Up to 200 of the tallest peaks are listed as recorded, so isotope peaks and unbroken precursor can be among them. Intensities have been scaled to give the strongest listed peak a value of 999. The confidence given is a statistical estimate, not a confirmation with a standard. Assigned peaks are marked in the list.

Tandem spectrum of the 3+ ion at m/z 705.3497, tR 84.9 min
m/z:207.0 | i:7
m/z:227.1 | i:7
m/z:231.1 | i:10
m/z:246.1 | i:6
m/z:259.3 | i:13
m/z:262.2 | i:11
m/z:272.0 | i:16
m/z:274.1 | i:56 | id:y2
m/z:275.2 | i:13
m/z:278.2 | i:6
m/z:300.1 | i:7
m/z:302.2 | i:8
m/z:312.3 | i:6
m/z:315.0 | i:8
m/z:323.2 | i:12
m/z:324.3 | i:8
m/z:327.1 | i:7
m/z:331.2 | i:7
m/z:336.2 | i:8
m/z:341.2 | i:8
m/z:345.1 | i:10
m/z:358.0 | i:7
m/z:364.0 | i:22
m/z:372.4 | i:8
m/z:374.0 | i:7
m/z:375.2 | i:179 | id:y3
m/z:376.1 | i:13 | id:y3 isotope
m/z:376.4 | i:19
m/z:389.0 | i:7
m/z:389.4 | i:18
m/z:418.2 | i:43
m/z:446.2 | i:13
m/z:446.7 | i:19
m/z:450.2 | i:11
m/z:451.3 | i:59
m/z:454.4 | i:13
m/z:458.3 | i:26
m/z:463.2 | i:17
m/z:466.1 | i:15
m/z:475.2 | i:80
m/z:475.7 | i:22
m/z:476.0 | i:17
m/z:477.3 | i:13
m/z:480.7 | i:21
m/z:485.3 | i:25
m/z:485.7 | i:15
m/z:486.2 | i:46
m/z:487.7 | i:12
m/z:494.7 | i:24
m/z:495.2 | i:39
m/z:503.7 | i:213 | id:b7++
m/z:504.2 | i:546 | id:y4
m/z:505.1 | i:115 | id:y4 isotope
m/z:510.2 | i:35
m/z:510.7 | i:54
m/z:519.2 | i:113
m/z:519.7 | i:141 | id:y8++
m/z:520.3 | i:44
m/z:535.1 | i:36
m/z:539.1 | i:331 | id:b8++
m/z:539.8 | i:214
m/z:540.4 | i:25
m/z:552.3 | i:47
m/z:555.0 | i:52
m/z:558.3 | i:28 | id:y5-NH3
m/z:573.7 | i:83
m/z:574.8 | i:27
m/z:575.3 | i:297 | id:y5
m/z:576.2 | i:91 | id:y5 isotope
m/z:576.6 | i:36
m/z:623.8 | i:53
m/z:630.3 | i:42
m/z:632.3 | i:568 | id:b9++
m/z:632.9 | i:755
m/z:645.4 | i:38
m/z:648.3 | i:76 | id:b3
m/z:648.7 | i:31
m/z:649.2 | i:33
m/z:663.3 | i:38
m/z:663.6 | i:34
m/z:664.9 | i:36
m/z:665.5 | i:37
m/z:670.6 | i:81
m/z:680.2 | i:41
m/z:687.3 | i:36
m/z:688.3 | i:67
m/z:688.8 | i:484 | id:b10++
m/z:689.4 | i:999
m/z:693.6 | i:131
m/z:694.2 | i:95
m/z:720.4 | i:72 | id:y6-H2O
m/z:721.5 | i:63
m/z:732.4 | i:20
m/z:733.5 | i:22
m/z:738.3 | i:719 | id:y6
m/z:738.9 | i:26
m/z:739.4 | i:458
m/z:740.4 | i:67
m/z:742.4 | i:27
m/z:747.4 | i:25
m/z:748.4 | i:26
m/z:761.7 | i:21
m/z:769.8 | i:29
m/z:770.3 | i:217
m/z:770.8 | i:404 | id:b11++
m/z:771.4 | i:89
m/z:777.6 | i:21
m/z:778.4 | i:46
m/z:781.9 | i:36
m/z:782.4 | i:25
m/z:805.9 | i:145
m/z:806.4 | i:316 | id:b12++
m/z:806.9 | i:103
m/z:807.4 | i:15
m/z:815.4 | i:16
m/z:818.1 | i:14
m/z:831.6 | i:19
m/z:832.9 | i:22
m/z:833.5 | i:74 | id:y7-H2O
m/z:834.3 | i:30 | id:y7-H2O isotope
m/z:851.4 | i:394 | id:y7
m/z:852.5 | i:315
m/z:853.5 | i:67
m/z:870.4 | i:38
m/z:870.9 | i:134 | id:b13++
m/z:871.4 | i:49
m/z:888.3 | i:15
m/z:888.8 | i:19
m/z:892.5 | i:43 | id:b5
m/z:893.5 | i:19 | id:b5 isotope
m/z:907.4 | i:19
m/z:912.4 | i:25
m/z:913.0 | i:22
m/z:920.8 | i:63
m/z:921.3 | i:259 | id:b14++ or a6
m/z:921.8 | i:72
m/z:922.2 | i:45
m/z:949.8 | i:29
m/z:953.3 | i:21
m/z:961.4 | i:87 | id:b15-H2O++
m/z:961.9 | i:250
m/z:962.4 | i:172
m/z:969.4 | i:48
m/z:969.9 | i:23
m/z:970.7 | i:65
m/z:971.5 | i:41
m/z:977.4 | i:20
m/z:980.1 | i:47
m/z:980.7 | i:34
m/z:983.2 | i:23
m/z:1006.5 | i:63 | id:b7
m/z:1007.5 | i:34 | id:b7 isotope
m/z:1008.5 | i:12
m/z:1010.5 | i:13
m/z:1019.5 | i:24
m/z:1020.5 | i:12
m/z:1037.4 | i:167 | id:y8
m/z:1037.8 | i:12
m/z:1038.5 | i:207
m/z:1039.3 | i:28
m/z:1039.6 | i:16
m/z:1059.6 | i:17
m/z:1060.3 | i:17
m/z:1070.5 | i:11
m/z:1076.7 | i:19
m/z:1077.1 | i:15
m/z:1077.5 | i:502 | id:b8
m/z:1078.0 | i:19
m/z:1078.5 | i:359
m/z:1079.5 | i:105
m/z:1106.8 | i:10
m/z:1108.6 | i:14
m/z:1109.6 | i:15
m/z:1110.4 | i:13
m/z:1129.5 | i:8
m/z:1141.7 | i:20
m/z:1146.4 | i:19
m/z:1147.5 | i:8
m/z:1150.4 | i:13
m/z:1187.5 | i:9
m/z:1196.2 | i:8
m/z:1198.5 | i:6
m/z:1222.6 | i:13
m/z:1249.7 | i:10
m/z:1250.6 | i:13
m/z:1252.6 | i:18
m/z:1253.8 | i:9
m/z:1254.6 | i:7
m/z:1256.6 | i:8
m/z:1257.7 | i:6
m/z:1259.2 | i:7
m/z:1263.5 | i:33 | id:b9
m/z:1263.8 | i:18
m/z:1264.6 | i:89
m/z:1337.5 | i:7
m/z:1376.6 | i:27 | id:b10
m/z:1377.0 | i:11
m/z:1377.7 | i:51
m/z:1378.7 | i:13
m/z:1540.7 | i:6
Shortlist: {"[+304.2071]-DDLEDGGAWLYAETVR": 0.99}
Elemental formula: C87[13C]7H141N21[15N]2O32; Theoretical neutral mass: 2113.0289 Da; Bond coverage: 10 of 15; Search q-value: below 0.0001; Observed mass: 2113.027 Da; Residues whose order the peaks leave open: D1-L3, E4-D5, V15-R16

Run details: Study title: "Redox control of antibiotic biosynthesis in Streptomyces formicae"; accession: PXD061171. Organism: Streptomyces formicae. Experimental condition: material: whole-cell biomass; medium: SFM agar; time: 5 days growth. Protease used: trypsin. Fragmentation was carried out by CID, with Orbitrap Eclipse as the instrument. Fragments were measured at unit resolution, so match them within 0.5 m/z.